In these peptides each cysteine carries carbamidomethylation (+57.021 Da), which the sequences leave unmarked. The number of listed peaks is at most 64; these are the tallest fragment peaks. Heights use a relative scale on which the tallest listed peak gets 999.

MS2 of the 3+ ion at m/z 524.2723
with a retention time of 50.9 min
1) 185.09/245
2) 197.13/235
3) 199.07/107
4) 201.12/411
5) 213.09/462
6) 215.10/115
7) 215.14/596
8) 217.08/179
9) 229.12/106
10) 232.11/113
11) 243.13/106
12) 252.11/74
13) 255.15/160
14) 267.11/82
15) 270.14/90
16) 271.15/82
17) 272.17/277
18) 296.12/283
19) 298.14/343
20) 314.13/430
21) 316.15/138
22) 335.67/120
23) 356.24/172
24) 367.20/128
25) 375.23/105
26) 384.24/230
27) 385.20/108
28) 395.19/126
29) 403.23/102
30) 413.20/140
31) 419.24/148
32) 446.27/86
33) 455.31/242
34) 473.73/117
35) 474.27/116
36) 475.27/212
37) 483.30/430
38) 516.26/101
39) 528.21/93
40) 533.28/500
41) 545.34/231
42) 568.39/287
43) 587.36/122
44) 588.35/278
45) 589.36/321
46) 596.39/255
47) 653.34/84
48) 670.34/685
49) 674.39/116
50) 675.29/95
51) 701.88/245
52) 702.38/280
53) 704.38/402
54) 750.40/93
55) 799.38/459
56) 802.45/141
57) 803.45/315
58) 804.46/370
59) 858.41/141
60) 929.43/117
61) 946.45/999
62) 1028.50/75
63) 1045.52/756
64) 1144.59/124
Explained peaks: 255.15 y2-NH3, 272.17 y2, 296.12 int. PDT-H2O, 298.14 int. DTV-H2O, 314.13 int. PDT, 316.15 int. DTV, 335.67 y5(2+), 413.20 int. PDTV, 419.24 y3, 473.73 y7(2+), 516.26 y4-NH3, 533.28 y4, 670.34 y5, 799.38 y6, 929.43 y7-NH3, 946.45 y7, 1028.50 y8-NH3, 1045.52 y8, 1144.59 y9
Top hit: IPDTVVFEHNFPR
Conf.: very strong, 98%
Modified residues: none | Monoisotopic mass: 1569.7940 Da | Error: +0.7 ppm | Share of listed intensity explained: 40% | Bond coverage: 8 of 12 | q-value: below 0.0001 | Measured neutral mass: 1569.795 Da

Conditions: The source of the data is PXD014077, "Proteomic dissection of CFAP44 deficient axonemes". The biological source of the sample is Leishmania mexicana MHOM/GT/2001/U1103. Sample conditions: strain: MHOM/GT/2001/U1103 Cas9 T7; material: flagellar skeletons (axonemes) of promastigotes; genotype: parental (Cas9 T7); extract: detergent- and salt-insoluble flagellar skeleton fraction. The protease used was trypsin. The mass spectrometer used was Q Exactive, with HCD as the fragmentation method.